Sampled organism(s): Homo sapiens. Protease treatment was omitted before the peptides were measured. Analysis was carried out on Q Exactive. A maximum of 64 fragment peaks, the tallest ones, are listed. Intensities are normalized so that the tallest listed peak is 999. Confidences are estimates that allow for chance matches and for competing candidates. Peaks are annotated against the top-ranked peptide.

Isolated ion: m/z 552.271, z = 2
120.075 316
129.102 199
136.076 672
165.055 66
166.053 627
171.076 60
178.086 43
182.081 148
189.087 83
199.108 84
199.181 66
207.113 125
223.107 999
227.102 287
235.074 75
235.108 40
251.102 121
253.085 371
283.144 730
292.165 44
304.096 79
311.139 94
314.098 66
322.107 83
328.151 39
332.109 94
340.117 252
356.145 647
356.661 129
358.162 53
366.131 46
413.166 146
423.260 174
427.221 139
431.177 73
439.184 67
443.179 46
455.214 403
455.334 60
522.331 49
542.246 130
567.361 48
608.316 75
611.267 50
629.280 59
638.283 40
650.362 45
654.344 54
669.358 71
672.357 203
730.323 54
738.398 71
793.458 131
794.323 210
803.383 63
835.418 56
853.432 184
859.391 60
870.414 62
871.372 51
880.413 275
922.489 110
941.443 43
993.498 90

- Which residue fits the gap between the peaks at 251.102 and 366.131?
  A residue mass of 115.027, that of aspartate (D), matches the observed gap of 115.029.

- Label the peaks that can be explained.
  182.081 → y1 +Y
423.260 → y3 +KL
522.331 → y4 +V
738.398 → y6 +DT
853.432 → y7 +D
427.221 → y7(2+)
251.102 → b2 +SY
366.131 → b3 +D
835.418 → y7-H2O
223.107 → a2
314.098 → int(DDT-H2O)
332.109 → int(DDT)
431.177 → int(DDTV)
136.076 → Y immonium

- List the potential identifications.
  SYDDTVKLY
Confidence in the match: confident, 99%

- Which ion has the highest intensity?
  For m/z 223.107, the assignment is a2: the first 2 residues (SY), charge 1+, minus CO.

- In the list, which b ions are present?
  b2 and b3.